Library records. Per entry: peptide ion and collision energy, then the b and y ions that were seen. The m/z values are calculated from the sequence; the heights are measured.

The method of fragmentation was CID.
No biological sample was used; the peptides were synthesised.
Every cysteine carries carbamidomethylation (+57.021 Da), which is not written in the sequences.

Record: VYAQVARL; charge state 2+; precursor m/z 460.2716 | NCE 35
(657.4042;100.0) "y6"
(263.1390;44.0) "b2"
(394.7243;43.0) "b7^2"
(359.2401;30.0) "y3"
(586.3671;25.0) "y5"
(334.1761;14.0) "b3"
(561.3031;13.0) "b5"
(288.2030;11.0) "y2"
(410.7374;7.0) "y7^2"
(632.3402;6.0) "b6"
(788.4413;5.0) "b7"
(820.4676;5.0) "y7"
(329.2057;4.0) "y6^2"

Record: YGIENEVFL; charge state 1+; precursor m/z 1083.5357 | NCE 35
(805.3727;100.0) "b7"
(952.4411;81.0) "b8"
(706.3043;21.0) "b6"
(577.2617;9.0) "b5"
(463.2187;7.0) "b4"
(750.3668;5.0) "y6"
(621.3243;4.0) "y5"
(920.4724;4.0) "y8"
(507.2813;2.0) "y4"
(863.4509;2.0) "y7"
(378.2387;1.0) "y3"

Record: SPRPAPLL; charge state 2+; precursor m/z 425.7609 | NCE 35
(719.4199;100.0) "b7"
(360.2136;76.0) "b7^2"
(303.6715;62.0) "b6^2"
(509.2831;57.0) "b5"
(342.2387;35.0) "y3"
(510.3286;22.0) "y5"
(132.1019;19.0) "y1"
(341.1932;11.0) "b3"
(606.3358;5.0) "b6"
(245.1860;3.0) "y2"
(382.2449;3.0) "y7^2"
(666.4297;1.0) "y6"

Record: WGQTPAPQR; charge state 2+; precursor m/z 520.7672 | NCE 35
(568.3202;100.0) "y5"
(473.2143;39.0) "b4"
(669.3679;39.0) "y6"
(400.2303;21.0) "y3"
(372.1666;14.0) "b3"
(854.4479;8.0) "y8"
(399.2169;7.0) "y7^2"
(641.3042;7.0) "b6"
(471.2674;6.0) "y4"
(738.3569;6.0) "b7"
(797.4265;6.0) "y7"
(866.4155;5.0) "b8"
(244.1080;4.0) "b2"
(175.1190;3.0) "y1"
(284.6637;3.0) "y5^2"
(303.1775;3.0) "y2"
(427.7276;2.0) "y8^2"
(570.2671;1.0) "b5"

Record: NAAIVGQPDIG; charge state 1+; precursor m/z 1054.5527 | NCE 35
(979.5208;100.0) "b10"
(654.3569;71.0) "b7"
(685.3515;18.0) "y7"
(469.2769;13.0) "b5"
(401.2031;12.0) "y4"
(866.4366;10.0) "b9"
(798.4356;9.0) "y8"
(586.2831;8.0) "y6"
(370.2085;7.0) "b4"
(869.4727;6.0) "y9"
(526.2984;3.0) "b6"
(529.2617;3.0) "y5"
(751.4097;2.0) "b8"
(940.5098;1.0) "y10"

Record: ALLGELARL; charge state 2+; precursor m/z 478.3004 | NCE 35
(412.7531;100.0) "b8^2"
(658.3882;58.0) "y6"
(386.2398;52.0) "y7^2"
(771.4723;51.0) "y7"
(185.1284;27.0) "b2"
(359.2401;26.0) "y3"
(472.3242;22.0) "y4"
(824.4988;21.0) "b8"
(298.2125;20.0) "b3"
(288.2030;19.0) "y2"
(597.3607;17.0) "b6"
(668.3978;13.0) "b7"
(355.2340;10.0) "b4"
(601.3668;10.0) "y5"
(442.7818;2.0) "y8^2"
(484.2766;2.0) "b5"

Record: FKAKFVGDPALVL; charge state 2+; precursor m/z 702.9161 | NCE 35
(637.3688;100.0) "b12^2"
(587.8346;58.0) "b11^2"
(893.4880;36.0) "b8"
(512.3442;27.0) "y5"
(684.3926;23.0) "y7"
(721.4396;15.0) "b6"
(1174.6619;15.0) "b11"
(778.4610;5.0) "b7"
(276.1707;4.0) "b2"
(930.5295;4.0) "y9"
(1061.5779;4.0) "b10"
(231.1703;3.0) "y2"
(475.3027;3.0) "b4"
(622.3712;3.0) "b5"
(1129.6616;3.0) "y11"
(565.3344;2.0) "y11^2"
(627.3712;2.0) "y6"
(1058.6245;2.0) "y10"